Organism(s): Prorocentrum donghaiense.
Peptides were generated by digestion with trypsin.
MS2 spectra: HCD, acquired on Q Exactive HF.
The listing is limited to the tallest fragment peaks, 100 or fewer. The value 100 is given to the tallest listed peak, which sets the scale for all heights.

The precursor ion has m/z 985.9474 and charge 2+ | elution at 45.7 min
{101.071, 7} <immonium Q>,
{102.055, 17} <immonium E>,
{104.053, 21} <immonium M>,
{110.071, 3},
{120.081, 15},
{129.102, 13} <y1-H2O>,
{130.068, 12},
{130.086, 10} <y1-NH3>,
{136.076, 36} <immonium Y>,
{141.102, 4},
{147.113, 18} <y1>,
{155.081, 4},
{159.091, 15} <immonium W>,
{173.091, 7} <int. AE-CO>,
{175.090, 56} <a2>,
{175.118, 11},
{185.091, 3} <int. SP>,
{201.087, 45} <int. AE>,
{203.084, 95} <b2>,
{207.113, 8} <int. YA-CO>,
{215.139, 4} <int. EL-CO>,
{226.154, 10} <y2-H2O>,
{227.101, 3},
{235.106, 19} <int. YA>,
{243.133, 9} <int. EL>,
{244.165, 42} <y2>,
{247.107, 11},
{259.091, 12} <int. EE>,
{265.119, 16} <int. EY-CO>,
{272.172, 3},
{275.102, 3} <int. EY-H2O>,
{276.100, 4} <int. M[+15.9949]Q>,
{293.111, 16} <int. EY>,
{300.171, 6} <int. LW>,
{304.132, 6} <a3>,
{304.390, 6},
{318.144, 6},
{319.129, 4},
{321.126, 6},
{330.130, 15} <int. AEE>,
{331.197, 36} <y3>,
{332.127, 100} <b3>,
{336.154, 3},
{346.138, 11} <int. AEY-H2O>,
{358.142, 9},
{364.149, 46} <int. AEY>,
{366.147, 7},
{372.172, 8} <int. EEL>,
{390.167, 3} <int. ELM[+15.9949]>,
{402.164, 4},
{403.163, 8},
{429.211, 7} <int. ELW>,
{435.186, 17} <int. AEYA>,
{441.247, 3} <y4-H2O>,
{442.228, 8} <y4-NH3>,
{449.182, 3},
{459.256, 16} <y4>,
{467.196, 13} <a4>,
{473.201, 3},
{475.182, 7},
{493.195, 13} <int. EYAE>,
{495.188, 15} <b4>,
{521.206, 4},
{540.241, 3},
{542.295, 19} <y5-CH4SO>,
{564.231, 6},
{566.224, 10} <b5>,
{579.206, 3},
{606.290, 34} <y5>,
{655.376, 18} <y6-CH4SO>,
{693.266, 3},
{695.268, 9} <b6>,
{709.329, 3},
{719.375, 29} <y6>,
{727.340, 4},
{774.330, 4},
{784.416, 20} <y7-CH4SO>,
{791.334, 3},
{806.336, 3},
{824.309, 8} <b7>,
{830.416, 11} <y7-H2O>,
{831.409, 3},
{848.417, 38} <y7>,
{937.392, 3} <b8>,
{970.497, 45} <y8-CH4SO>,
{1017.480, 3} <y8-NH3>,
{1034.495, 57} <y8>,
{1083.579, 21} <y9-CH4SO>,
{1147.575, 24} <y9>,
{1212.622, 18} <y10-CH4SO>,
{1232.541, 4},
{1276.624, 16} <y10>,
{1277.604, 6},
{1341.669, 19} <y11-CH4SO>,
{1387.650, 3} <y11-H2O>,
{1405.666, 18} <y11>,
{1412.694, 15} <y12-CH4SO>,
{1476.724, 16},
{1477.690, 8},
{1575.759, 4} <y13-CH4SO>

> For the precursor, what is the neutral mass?
Result 1969.880 Da; calc: (m/z − 1.00728) × 2.

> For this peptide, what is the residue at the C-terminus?
Residue: lysine (K).

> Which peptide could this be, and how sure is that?
MAEYAEELWELM[+15.9949]QSPK (prob. 99%)